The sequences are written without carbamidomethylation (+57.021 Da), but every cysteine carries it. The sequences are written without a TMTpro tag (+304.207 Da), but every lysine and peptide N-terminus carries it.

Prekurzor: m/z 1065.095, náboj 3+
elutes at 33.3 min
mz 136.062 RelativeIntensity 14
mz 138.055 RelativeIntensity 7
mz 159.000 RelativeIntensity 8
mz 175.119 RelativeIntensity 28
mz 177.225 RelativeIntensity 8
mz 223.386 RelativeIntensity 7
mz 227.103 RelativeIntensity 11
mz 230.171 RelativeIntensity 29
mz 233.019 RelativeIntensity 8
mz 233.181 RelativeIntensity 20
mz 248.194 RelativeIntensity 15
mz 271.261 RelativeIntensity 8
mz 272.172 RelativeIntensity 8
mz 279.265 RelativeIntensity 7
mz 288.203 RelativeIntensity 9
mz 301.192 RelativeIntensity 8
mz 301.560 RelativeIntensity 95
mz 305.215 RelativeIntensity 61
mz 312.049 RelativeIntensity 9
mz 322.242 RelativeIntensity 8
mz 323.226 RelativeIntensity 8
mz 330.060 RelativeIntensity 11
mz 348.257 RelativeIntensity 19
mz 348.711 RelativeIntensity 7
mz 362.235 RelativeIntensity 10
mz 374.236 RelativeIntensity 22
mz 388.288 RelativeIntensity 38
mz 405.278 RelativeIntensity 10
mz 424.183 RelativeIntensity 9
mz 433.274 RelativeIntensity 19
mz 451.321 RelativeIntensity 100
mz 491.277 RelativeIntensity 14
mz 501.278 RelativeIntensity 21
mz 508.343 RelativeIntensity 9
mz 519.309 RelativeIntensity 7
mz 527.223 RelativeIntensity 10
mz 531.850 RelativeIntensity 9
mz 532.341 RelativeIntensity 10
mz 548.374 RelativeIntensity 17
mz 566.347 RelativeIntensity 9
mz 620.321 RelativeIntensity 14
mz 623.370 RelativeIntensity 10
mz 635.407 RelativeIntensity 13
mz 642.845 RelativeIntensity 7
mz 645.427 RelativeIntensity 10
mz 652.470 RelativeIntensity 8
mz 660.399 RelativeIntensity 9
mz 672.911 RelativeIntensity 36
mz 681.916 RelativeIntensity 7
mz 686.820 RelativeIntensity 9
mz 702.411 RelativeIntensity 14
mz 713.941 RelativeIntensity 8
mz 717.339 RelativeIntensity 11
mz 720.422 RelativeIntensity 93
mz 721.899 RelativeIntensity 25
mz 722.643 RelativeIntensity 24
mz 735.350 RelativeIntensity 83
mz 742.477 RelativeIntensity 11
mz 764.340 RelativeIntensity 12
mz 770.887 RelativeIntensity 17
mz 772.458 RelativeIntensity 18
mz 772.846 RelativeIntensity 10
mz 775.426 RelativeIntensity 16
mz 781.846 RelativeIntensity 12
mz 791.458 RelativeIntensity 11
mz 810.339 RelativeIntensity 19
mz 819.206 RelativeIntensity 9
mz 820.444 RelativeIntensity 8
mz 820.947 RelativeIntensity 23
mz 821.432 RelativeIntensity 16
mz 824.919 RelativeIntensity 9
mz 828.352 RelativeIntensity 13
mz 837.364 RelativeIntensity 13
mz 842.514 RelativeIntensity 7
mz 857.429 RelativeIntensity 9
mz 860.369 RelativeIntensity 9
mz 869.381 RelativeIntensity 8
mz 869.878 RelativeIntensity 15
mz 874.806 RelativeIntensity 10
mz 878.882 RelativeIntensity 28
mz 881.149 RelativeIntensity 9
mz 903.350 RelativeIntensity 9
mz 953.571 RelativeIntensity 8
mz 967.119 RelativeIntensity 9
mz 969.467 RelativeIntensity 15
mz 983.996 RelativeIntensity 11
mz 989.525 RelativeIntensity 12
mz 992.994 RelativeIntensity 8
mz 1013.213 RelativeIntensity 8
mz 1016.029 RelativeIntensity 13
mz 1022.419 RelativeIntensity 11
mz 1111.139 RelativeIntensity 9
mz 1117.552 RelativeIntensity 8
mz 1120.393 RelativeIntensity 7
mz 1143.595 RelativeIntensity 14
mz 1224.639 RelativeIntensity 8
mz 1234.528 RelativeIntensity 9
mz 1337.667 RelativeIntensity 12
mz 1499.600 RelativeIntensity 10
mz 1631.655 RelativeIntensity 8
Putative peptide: GEEDGPEERS(ph)GDET(ph)PGS(ph)EAPGDK
Est. probability: 85%
Alternatives: something else (prob. 15%)
Mods: phosphorylation on S10, phosphorylation on T14 and phosphorylation on S17 | Elemental formula: C108[13C]14H194N29[15N]4O60P3 | Calculated monoisotopic mass: 3192.2708 Da | Cleavages seen: 9 of 22 | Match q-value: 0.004 | Order taken from the database: G5-E18
Matched peaks: y1 at 451.321, y2 at 566.347, y3 at 623.370, y4 at 720.422, y5 at 791.458, b1 at 362.235, b2 at 491.277, b3 at 620.321, b4 at 735.350, y4-H2O at 702.411, y7-H3PO4 at 989.525, y9-H3PO4 at 1143.595, b4-H2O at 717.339, b10-H3PO4^2 at 686.820, b12-H3PO4^2 at 772.846, b13-H3PO4^2 at 837.364, tag ion at 305.215

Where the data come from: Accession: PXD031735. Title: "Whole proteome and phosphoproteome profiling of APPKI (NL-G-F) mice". Source organism: Mus musculus. Sample conditions: material: brain. Digestion was done with trypsin. Fragmentation by HCD; spectra measured on Q Exactive HF.